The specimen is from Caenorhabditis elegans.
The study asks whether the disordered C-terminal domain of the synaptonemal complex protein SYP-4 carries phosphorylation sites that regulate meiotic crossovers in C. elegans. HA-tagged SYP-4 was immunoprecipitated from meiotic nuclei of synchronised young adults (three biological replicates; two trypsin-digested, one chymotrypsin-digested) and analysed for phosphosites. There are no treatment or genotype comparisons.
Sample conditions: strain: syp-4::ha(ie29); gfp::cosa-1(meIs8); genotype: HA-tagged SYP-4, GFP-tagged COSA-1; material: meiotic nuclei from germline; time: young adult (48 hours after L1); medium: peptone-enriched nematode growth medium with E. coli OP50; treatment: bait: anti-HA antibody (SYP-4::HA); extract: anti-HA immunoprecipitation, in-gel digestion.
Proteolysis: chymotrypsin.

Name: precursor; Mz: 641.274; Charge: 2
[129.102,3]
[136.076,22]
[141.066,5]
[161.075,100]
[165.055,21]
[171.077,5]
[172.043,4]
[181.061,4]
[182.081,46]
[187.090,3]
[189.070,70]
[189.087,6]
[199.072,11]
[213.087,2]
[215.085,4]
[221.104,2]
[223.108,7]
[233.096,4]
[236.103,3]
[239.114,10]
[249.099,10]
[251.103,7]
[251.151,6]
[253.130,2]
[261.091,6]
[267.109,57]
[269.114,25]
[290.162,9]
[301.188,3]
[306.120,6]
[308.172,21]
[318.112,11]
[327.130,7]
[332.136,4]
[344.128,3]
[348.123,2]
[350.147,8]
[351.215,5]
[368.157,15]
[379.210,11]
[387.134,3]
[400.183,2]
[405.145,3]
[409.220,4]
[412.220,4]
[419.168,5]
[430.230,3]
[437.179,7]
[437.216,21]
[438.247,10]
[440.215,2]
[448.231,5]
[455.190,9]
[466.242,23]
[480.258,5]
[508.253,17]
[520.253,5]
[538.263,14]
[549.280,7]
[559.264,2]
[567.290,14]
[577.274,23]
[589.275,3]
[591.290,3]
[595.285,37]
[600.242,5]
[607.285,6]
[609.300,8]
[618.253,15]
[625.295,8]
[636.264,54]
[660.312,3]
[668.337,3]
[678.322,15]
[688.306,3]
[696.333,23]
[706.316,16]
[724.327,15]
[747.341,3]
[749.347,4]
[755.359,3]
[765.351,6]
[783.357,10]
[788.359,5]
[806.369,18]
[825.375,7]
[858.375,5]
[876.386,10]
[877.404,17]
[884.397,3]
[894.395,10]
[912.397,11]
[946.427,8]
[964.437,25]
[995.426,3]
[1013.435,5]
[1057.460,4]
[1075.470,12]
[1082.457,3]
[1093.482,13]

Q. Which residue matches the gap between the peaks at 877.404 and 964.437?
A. The interval measures 87.033 and matches serine (S), residue mass 87.032.

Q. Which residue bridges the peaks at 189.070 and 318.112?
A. Observed 129.042, residue mass 129.043, matched to glutamate (E).

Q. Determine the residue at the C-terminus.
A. Tyrosine [Y].

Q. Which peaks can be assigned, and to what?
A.
182.081 y1 +Y
269.114 y2 +S
636.264 y5 +HET
749.347 y6 +I
806.369 y7 +G
877.404 y8 +A
964.437 y9 +S
1093.482 y10 +E
189.070 b2 +GM
318.112 b3 +E
405.145 b4 +S
912.397 b9
1013.435 b10 +T
251.103 y2-18
618.253 y5-18
788.359 y7-18
946.427 y9-18
1075.470 y10-18
387.134 b4-18
995.426 b10-18
1082.457 b11-18
161.075 a2
884.397 a9
171.077 int(TS-18)
189.087 int(TS)
233.096 int(ME-28)
239.114 int(HE-28)
249.099 int(HE-18)
251.151 int(IH)
261.091 int(ME)
267.109 int(HE)
308.172 int(GIH)
348.123 int(MES)
350.147 int(HET-18)
368.157 int(HET)
379.210 int(AGIH)
437.216 int(GIHE)
455.190 int(HETS)
136.076 imm. Y

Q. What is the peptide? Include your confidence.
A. {"GMESAGIHETSY": "99%"}

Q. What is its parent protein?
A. Actin-1 (act-1, P0DM41), residues 269 to 280; it is shared, with other genes numbering 2.